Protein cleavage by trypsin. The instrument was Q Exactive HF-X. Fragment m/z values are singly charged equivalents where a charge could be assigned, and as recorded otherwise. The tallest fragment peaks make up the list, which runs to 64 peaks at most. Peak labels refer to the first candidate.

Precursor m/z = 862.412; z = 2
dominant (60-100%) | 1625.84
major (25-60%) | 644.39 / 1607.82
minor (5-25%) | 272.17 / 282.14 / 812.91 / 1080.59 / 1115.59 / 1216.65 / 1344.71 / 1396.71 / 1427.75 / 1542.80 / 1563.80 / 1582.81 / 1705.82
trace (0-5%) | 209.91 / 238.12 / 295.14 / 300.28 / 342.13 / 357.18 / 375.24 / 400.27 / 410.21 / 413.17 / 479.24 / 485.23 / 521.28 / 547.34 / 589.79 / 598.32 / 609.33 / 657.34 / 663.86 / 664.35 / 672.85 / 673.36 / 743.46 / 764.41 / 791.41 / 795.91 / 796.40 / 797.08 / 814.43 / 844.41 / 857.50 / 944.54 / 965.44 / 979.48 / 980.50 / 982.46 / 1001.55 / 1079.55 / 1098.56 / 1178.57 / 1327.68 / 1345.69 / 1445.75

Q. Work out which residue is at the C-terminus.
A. Arginine, written R.

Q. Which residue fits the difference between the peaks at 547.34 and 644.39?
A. Taking the difference yields 97.05, in agreement with proline (P), residue mass 97.05.

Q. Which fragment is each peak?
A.
m/z 272.17: y2
m/z 400.27: y3
m/z 547.34: y4
m/z 644.39: y5
m/z 743.46: y6
m/z 857.50: y7
m/z 944.54: y8
m/z 1001.55: y9
m/z 1115.59: y10
m/z 1216.65: y11
m/z 1344.71: y12
m/z 672.85: y12^2
m/z 1445.75: y13
m/z 1542.80: y14
m/z 1098.56: y10-NH3
m/z 1327.68: y12-NH3
m/z 663.86: y12-H2O^2
m/z 664.35: y12-NH3^2
m/z 1427.75: y13-H2O
m/z 282.14: b3-H3PO4
m/z 410.21: b4-H3PO4
m/z 982.46: b10-H3PO4

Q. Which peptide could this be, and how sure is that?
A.
  T[Phospho]PTQTNGSNVPFKPR - secure, 99%

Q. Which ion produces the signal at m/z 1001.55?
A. The ion observed at m/z 1001.55 is y9. It represents the last 9 residues (GSNVPFKPR), charge 1+.

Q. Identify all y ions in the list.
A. y2, y3, y4, y5, y6, y7, y8, y9, y10, y11, y12, y13 and y14.

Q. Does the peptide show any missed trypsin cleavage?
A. None.

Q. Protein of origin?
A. General transcription factor II-I (GTF2I, P78347), residues 703 to 717.